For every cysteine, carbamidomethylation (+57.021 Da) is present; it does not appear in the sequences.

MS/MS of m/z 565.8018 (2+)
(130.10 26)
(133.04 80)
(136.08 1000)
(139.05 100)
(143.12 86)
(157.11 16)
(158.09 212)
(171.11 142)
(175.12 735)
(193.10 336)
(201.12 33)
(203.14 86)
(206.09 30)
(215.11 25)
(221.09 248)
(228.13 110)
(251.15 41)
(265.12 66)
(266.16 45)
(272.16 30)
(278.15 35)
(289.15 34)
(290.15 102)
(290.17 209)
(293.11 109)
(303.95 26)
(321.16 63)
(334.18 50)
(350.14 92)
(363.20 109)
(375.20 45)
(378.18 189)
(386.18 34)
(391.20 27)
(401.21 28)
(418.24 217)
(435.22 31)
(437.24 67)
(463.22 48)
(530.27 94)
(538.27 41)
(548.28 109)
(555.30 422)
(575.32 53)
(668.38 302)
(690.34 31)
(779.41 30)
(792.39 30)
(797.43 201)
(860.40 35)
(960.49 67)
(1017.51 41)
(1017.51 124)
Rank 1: LGYELHKDR 99%
Formula: C50H79N15O15 | Backbone bonds with an ion: 8 of 8 | Protein: Complement C1r subcomponent (C1R, F6Z5L1) | Position in protein: 179-187 | Species: Equus caballus | Observed mass: 1129.589 Da | Residues the ladder does not order: none
Fragment matches: 136.08 = imm Y, 143.12 = a2, 157.11 = y1-H2O, 158.09 = y1-NH3, 171.11 = b2, 175.12 = y1, 193.10 = GY-CO internal, 221.09 = GY internal, 251.15 = LH internal, 265.12 = YE-CO internal, 266.16 = HK internal, 278.15 = y4++, 290.15 = y2, 293.11 = YE internal, 334.18 = b3, 350.14 = GYE internal, 401.21 = y3-NH3, 418.24 = y3, 435.22 = a4, 463.22 = b4, 538.27 = y4-NH3, 555.30 = y4, 668.38 = y5, 779.41 = y6-H2O, 797.43 = y6, 960.49 = y7, 1017.51 = y8

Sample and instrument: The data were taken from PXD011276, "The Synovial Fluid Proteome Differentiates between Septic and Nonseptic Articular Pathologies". Organism of origin: Equus caballus. Sample conditions: material: synovial fluid; health: osteochondrosis; extract: ProteoMiner low-abundance protein enrichment, on-bead tryptic digest. Protein cleavage by trypsin. The instrument in this experiment was Q Exactive.